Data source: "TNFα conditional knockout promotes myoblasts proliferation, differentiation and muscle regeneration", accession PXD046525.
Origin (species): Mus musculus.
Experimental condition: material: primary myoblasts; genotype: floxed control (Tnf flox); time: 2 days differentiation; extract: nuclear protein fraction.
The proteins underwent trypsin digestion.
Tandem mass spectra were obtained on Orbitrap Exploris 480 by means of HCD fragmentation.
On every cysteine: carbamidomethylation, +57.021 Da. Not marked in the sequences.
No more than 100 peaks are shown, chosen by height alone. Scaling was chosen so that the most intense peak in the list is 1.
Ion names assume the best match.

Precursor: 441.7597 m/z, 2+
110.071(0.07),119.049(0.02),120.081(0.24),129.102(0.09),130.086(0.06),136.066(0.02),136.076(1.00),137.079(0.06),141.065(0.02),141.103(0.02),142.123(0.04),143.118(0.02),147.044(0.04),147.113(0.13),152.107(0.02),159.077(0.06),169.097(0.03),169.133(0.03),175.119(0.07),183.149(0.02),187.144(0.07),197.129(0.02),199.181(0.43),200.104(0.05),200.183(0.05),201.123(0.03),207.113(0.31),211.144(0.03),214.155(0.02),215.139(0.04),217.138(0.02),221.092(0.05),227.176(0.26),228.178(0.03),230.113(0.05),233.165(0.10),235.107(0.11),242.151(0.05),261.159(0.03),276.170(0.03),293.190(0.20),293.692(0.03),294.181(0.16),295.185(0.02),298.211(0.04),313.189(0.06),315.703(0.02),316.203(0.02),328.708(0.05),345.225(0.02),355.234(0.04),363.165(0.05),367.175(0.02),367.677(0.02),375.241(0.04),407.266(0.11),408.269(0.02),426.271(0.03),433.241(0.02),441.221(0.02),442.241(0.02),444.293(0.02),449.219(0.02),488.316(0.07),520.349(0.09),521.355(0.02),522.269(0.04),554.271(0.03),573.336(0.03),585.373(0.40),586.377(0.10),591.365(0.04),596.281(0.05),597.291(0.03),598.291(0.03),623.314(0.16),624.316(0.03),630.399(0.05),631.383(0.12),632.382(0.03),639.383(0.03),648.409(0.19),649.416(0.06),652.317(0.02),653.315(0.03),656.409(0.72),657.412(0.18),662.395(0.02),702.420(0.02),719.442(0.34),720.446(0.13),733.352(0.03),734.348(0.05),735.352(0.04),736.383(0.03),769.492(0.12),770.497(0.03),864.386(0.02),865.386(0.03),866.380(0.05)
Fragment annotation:
| m/z | ion |
|---|---|
| 136.076 | Imm-Y |
| 719.442 | y6 |
| 207.113 | a2 |
| 120.081 | Imm-F |
| 648.409 | y5 |
| 294.181 | y2 |
| 147.113 | y1 |
| 720.446 | y6 M+1 |
| 631.383 | y5-NH3 |
| 407.266 | y3 |
| 235.107 | b2 |
| 520.349 | y4 |
| 129.102 | y1-H2O |
| 649.416 | y5 M+1 |
| 130.086 | y1-NH3 |
| 313.189 | int. AQI |
| 137.079 | Imm-Y M+1 |
| 363.165 | b3 |
| 355.234 | int. QIL |
| 632.382 | y5-NH3 M+1 |
| 426.271 | int. AQIL |
| 276.170 | y2-H2O |
| 521.355 | y4 M+1 |
| 702.420 | y6-NH3 |
| 295.185 | y2 M+1 |
| 408.269 | y3 M+1 |
| 433.241 | precursor-NH3^2 |
Candidate: YAQILFK (99%)
Modified residues: none | Formula: C44H67N9O10 | Monoisotopic mass: 881.5011 Da | Error: +4.3 ppm | Explained intensity: 42% | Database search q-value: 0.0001 | Taxon: Mus musculus | Order not fixed by the main ion series: none
Likely also present: IIAPLVTR (2+, m/z 441.79): y1 175.119, b2 227.176, b3 298.211, y4 488.316, y5 585.373, y6 656.409, y7 769.492